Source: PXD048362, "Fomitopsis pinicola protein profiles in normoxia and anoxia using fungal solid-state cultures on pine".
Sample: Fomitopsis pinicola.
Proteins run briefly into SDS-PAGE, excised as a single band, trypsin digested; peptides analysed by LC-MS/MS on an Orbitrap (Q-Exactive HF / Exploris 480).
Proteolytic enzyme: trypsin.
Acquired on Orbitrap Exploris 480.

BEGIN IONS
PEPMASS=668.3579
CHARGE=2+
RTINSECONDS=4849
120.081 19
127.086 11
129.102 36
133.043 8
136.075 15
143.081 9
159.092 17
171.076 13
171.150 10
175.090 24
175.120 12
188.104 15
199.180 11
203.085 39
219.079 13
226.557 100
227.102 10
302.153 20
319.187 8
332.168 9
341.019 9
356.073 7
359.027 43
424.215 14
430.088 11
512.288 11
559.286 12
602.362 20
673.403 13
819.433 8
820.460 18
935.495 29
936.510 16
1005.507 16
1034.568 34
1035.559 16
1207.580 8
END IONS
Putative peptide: AMVVDFAGLASVR
Reliability: confident
Modified residues: none
Calculated monoisotopic mass: 1334.7017 Da
Matched intensity: 31%
Bonds covered: 6 of 12
Protein match: Methyltransferase domain-containing protein (FOMPIDRAFT_1025528, S8FBW1)
Position in protein: 239-251
Measured neutral mass: 1334.701 Da
Residues whose order the peaks leave open: A1-M2, D5-F6, G8-V12
Marked peaks: 120.081 = imm(F); 175.090 = a2; 175.120 = y1; 203.085 = b2; 302.153 = b3; 602.362 = y6; 673.403 = y7; 935.495 = y9; 1034.568 = y10